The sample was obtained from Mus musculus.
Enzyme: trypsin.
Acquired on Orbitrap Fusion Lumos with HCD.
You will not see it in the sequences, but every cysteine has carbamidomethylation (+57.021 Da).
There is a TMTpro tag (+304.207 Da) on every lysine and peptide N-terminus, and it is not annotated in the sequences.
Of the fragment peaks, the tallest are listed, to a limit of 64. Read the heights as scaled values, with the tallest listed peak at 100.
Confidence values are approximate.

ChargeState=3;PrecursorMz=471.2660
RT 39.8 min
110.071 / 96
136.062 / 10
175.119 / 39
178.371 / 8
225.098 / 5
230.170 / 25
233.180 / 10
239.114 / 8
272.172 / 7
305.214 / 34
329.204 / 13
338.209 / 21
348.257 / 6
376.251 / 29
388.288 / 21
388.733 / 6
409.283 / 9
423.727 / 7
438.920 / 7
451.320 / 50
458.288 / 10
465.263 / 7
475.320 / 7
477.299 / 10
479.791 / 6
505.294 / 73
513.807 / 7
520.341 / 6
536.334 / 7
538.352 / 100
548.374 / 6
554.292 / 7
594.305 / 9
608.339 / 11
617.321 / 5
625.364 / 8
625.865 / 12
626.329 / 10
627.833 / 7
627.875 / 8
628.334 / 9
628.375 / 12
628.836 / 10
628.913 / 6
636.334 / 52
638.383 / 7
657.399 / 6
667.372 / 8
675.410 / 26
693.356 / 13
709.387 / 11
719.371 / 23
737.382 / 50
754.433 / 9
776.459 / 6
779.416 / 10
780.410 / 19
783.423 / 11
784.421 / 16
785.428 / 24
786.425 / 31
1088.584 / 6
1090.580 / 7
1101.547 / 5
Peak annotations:
| m/z | ion |
|---|---|
| 538.352 | y2+ |
| 110.071 | immonium H |
| 505.294 | b2+ |
| 636.334 | b3+ |
| 737.382 | b4+ |
| 451.320 | y1+ |
| 305.214 | whole tag |
| 376.251 | b1+ |
| 675.410 | y3+ |
| 719.371 | b4-H2O+ |
| 338.209 | y3++ |
| 329.204 | y3-H2O++ |
| 709.387 | a4+ |
| 608.339 | a3+ |
| 477.299 | a2+ |
| 239.114 | internal TH |
| 465.263 | precursor-H2O+++ |
| 776.459 | y4+ |
| 657.399 | y3-H2O+ |
| 520.341 | y2-H2O+ |
| 388.733 | y4++ |
| 348.257 | a1+ |
| 225.098 | internal HS |
Assignment: AEMTHSK (0.99)
Molecular formula: C48[13C]14H104N12[15N]4O18S | Theoretical neutral mass: 1410.7786 Da | From protein: Epithelial cell adhesion molecule (Epcam, Q99JW5) | Position in protein: 71-77 | Organism: Mus musculus | Observed mass: 1410.776 Da